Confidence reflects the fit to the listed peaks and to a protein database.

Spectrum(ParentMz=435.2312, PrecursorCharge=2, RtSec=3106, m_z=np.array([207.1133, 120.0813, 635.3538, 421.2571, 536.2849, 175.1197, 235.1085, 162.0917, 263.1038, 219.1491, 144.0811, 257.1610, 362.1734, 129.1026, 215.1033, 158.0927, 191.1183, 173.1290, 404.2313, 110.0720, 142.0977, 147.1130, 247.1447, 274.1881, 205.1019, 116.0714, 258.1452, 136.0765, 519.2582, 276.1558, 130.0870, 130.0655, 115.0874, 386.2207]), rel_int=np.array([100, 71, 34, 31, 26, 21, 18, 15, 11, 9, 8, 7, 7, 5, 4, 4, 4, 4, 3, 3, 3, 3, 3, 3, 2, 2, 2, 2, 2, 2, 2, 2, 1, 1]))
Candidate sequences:
1. SFVDFVR: 99%
PTMs: none
Monoisotopic mass: 868.4443 Da
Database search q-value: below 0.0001
Precursor neutral mass: 868.448 Da
Order taken from the database: S1-F2
What each peak is: 120.0813 (immonium F) | 158.0927 (y1-NH3) | 175.1197 (y1) | 207.1133 (a2) | 215.1033 (int(VD)) | 219.1491 (int(FV-CO)) | 235.1085 (b2) | 247.1447 (int(FV)) | 257.1610 (y2-NH3) | 263.1038 (int(DF)) | 274.1881 (y2) | 362.1734 (int(FVD)) | 404.2313 (y3-NH3) | 421.2571 (y3) | 519.2582 (y4-NH3) | 536.2849 (y4) | 635.3538 (y5)

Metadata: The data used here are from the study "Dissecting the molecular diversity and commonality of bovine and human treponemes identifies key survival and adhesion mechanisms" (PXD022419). Proteins were digested with trypsin. MS used: Q Exactive.